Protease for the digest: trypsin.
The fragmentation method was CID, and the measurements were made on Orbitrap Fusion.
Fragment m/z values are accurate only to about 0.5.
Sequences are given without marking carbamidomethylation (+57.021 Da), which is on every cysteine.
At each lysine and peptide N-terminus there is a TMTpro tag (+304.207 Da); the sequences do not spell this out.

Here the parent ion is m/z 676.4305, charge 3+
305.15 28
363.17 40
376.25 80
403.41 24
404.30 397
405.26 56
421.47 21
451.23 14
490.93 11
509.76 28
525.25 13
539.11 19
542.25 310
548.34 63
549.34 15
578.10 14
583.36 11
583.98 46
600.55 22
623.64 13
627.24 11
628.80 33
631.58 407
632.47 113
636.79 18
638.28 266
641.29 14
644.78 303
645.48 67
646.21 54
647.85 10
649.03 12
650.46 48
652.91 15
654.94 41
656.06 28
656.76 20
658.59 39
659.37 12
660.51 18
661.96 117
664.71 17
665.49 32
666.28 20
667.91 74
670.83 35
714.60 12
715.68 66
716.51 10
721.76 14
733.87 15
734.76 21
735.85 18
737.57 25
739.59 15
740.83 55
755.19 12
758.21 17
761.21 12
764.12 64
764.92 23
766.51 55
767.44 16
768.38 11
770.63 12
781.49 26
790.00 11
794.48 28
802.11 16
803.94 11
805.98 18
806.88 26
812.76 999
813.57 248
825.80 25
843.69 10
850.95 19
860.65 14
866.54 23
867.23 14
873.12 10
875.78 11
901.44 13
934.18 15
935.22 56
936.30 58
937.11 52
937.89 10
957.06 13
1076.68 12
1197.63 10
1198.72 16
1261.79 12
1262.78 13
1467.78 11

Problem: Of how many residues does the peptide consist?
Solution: 11 amino acid residues.

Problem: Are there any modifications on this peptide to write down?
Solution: None.

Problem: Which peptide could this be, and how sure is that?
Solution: VPPPAPPSKPK, secure, 99%

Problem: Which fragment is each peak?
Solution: 548.34 y2 | 631.58 y6^2+ | 421.47 y6^3+ | 715.68 y8^2+ | 764.12 y9^2+ | 812.76 y10^2+ | 542.25 y10^3+ | 404.30 b1 | 766.51 b5 | 376.25 a1 | 405.26 b1 13C | 549.34 y2 13C | 767.44 b5 13C